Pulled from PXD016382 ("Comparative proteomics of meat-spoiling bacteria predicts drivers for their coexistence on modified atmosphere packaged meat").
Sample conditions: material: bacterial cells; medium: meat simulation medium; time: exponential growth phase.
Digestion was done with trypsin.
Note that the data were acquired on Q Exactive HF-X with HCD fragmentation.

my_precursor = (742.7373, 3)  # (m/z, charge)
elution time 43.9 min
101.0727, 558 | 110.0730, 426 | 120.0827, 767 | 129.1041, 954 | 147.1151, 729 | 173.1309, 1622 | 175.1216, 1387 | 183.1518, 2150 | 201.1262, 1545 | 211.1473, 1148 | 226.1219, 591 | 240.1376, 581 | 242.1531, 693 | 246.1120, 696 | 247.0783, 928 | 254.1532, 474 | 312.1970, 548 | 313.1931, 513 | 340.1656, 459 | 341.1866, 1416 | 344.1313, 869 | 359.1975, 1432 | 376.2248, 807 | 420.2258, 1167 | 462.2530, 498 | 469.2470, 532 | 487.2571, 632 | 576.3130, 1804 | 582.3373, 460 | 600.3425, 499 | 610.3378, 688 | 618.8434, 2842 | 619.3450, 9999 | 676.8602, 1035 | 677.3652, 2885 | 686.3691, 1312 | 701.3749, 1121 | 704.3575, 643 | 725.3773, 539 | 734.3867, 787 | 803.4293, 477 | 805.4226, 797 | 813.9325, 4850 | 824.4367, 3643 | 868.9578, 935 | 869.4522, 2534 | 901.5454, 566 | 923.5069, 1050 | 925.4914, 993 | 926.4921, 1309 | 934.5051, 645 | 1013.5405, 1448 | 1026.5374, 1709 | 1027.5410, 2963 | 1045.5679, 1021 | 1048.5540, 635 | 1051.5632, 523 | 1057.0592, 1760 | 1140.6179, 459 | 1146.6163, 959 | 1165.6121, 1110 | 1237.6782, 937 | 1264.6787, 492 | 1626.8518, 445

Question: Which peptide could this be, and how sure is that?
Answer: {"ISGTLQPQHVNQVFTGVGTSR": "near certain, 98%"}

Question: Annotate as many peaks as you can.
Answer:
mz,ion
175.12,y1+
420.23,y4+
576.31,y6+
677.37,y7+
824.44,y8+
923.51,y9+
462.25,y9++
1051.56,y10+
1165.61,y11+
1264.68,y12+
701.37,y13++
1626.85,y15+
813.93,y15++
934.51,y17++
1013.54,y19++
1057.06,y20++
201.13,b2+
359.20,b4+
600.34,b6+
1026.54,b20++
805.42,y15-NH3++
868.96,y16-H2O++
869.45,y16-NH3++
925.49,y17-H2O++
240.14,b3-H2O+
341.19,b4-H2O+
582.34,b6-H2O+
173.13,a2+
226.12,int QP
242.15,int LQ
246.11,int SGT
704.36,int PQHVNQ
101.07,Q immonium
110.07,H immonium
120.08,F immonium

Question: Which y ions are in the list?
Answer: y1, y4, y6, y7, y8, y9, y10, y11, y12, y13, y15, y17, y19 and y20.

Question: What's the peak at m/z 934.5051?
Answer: The peak at m/z 934.5051 belongs to y17++, i.e. the last 17 residues (LQPQHVNQVFTGVGTSR), charge 2+.

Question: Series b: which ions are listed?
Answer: b2, b4, b6 and b20.